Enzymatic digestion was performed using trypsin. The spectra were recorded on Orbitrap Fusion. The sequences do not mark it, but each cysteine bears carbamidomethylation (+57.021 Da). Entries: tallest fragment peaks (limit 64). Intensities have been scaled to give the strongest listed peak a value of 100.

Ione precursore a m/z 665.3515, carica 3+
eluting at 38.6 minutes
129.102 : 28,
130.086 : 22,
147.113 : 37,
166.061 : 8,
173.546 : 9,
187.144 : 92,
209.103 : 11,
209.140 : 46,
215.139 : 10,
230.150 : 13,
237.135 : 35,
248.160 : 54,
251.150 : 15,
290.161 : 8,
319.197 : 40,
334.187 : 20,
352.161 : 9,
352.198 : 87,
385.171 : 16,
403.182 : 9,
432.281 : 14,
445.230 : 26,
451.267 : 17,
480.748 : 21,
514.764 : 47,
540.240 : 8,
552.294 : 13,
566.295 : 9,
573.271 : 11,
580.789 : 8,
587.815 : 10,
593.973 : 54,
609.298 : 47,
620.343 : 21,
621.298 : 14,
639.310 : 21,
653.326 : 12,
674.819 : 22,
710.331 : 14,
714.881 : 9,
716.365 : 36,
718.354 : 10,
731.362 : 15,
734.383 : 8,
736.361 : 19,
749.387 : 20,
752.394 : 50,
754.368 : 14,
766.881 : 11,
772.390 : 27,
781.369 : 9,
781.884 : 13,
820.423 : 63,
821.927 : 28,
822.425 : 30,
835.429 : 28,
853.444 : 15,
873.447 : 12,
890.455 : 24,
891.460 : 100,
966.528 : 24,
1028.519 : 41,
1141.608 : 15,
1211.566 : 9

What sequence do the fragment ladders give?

Precursor at m/z 665.3515 and 3+, hence neutral mass 1993.033 Da.

y ions: C-terminus first, starting mass water plus a proton (19.018):
y1 147.113: +128.095 = K
y2 248.160: +101.047 = T
y3 319.197: +71.037 = A
y4 432.281: +113.084 = L/I
y6 620.343: +188.062 = a gap consistent with G + M, or S + T
y7 749.387: +129.044 = E
y8 820.423: +71.036 = A
y9 891.460: +71.037 = A
y10 1028.519: +137.059 = H
y11 1141.608: +113.089 = L/I
MH+ - last y ion: 852.43 = an unread stretch

For the b series, read from the N-terminus and start from a proton (1.007):
b2 215.139: +214.132 = a gap consistent with L/I + T
b3 352.198: +137.059 = H
b4 451.267: +99.069 = V
b5 566.295: +115.028 = D
b6 653.326: +87.031 = S
b7 754.368: +101.042 = T
b8 853.444: +99.076 = V
b9 966.528: +113.084 = L/I

Partial sequence: <214.132>HVDSTVLHAAE<188.062>LATK. Read L as L or I.

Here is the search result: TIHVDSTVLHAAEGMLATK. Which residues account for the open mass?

The gap of 214.132 is TI, calculated 214.132.
The gap of 188.062 is GM, calculated 188.062.
Peptide mass: 1993.030 Da (calculated).

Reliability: 0.99
Peaks accounted for: 129.102 (y1-H2O), 130.086 (y1-NH3), 147.113 (y1), 187.144 (a2), 209.103 (HA internal), 209.140 (HV-CO internal), 215.139 (b2), 230.150 (y2-H2O), 237.135 (HV internal), 248.160 (y2), 251.150 (IH internal), 319.197 (y3), 334.187 (b3-H2O), 352.161 (HVD internal), 352.198 (b3), 403.182 (VDST internal), 432.281 (y4), 451.267 (b4), 514.764 (y10^2), 552.294 (b10^2), 566.295 (b5), 587.815 (b11^2), 593.973 (y17^3), 620.343 (y6), 653.326 (b6), 714.881 (y14^2), 716.365 (b14^2), 736.361 (b7-H2O), 749.387 (y7), 754.368 (b7), 772.390 (y15^2), 781.884 (b15^2), 820.423 (y8), 821.927 (y16^2), 822.425 (y16^2 M+1), 835.429 (b8-H2O), 853.444 (b8), 873.447 (y9-H2O), 890.455 (y17^2), 891.460 (y9), 966.528 (b9), 1028.519 (y10), 1141.608 (y11)